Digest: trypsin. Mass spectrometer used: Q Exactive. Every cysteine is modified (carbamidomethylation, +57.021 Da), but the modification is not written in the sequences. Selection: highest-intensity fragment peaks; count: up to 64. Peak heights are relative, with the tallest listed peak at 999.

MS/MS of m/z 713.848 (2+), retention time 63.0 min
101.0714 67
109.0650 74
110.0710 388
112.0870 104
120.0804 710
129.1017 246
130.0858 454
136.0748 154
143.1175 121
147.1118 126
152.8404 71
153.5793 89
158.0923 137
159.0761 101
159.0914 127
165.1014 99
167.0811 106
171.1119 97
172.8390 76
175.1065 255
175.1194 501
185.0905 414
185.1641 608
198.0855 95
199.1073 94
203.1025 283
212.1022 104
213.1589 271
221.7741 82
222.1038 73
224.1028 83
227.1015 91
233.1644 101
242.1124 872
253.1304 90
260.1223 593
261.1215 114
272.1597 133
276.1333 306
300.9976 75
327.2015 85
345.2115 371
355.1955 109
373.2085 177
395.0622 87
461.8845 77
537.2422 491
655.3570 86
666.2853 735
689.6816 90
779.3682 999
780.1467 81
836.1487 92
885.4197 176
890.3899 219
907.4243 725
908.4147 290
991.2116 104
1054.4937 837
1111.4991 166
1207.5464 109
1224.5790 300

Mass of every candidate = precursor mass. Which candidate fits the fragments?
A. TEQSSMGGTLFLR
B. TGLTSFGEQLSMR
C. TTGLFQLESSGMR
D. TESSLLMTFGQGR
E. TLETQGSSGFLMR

C, peptide TTGLFQLESSGMR. Matched b and y fragment ions: 1 for A, 5 for B, 9 for C, 1 for D and 1 for E.

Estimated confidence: confident
Assignments:
101.0714 imm. Q
112.0870 imm. R-NH3
120.0804 imm. F
143.1175 internal-GL-CO
158.0923 y1-NH3
159.0761 internal-TG
171.1119 internal-GL
175.1065 a2
175.1194 y1
185.0905 b2-H2O
203.1025 b2
242.1124 b3-H2O
260.1223 b3
272.1597 internal-TGL
276.1333 internal-FQ
345.2115 a4
355.1955 b4-H2O
373.2085 b4
537.2422 y5
666.2853 y6
779.3682 y7
890.3899 y8-NH3
907.4243 y8
1054.4937 y9